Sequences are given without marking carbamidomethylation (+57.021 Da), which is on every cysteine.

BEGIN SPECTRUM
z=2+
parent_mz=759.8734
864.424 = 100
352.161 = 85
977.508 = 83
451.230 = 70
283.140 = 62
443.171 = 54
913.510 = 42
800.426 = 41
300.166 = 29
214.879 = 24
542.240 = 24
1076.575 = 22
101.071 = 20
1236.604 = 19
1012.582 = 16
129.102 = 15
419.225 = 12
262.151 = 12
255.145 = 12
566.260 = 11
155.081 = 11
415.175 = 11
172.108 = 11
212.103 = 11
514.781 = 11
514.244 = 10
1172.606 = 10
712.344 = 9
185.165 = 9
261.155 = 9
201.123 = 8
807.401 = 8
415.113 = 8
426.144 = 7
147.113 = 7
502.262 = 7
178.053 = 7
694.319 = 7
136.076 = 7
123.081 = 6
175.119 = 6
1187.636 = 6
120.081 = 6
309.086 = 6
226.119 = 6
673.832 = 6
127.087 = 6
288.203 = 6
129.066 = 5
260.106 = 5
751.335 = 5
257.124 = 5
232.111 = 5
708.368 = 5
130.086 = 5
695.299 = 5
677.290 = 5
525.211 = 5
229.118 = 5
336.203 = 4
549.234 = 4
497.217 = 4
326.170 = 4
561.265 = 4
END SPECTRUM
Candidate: [Delta:H(2)C(2)]-AGQCVIGLQM[Oxidation]GTNK
Confidence: highly likely
Lower-ranked matches: none
Modified residues: an acetaldehyde adduct on the N-terminus and oxidation on M10; Theoretical neutral mass: 1517.7330 Da; Mass error: -0.5 ppm; Explained intensity: 64%; Cleavages seen: 11 of 13; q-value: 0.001; Protein: Calponin-2 (CNN2, Q99439); Position in protein: 161-174; Observed mass: 1517.732 Da; Residues the ladder does not order: A1-G2, G11-T12
Ions assigned:
y8 864.424
y9 977.508
b3 283.140
b4 443.171
y9-CH4SO 913.510
y8-CH4SO 800.426
b5 542.240
y10 1076.575
imm Q 101.071
y11 1236.604
y10-CH4SO 1012.582
y1-H2O 129.102
y4 419.225
a3 255.145
y5 566.260
b2 155.081
a4 415.175
a5 514.244
y11-CH4SO 1172.606
b7 712.344
y2 261.155
y7 807.401
b4-NH3 426.144
y1 147.113
y5-CH4SO 502.262
y6 694.319
y12-H2O 2+ 673.832
a2 127.087
internal CV 260.106
internal CV-CO 232.111
y1-NH3 130.086
y6-NH3 677.290
b5-NH3 525.211
y5-NH3 549.234

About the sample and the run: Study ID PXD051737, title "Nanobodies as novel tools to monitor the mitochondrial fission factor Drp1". Sample from Homo sapiens. Sample conditions: strain: U2OS; material: cell lysate pull-down (bound fraction); extract: nanotrap immunoprecipitation. Proteins were cut into peptides with trypsin. Acquisition was done on Q Exactive HF. Fragment m/z values are singly charged equivalents where a charge could be assigned, and as recorded otherwise.